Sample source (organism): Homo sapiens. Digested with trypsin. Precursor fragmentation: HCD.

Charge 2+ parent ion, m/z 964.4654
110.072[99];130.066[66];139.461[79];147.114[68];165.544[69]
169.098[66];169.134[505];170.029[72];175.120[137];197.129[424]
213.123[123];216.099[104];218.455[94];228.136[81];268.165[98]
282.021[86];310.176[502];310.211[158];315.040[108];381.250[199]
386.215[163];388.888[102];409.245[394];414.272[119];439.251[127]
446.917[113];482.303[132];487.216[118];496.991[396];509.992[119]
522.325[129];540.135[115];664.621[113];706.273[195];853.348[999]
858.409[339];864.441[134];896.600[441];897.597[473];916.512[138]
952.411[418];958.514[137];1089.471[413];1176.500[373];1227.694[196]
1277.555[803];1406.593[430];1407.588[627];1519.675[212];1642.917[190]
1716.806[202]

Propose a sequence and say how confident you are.
[+42.0106]-VAPVLETSHVFC[+57.0215]C[+57.0215]PNR
Reliability: 0.99

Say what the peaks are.
110.072: Imm-H, 169.098: internal AP, 169.134: internal PV-CO, 175.120: y1, 197.129: internal PV, 213.123: b2, 268.165: internal APV, 310.176: b3, 310.211: internal PVL, 381.250: a4, 386.215: y3, 409.245: b4, 439.251: internal PVLE, 522.325: b5, 706.273: y5, 853.348: y6, 858.409: y14++, 952.411: y7, 958.514: b9-H2O, 1089.471: y8, 1176.500: y9, 1277.555: y10, 1406.593: y11, 1407.588: y11 13C, 1519.675: y12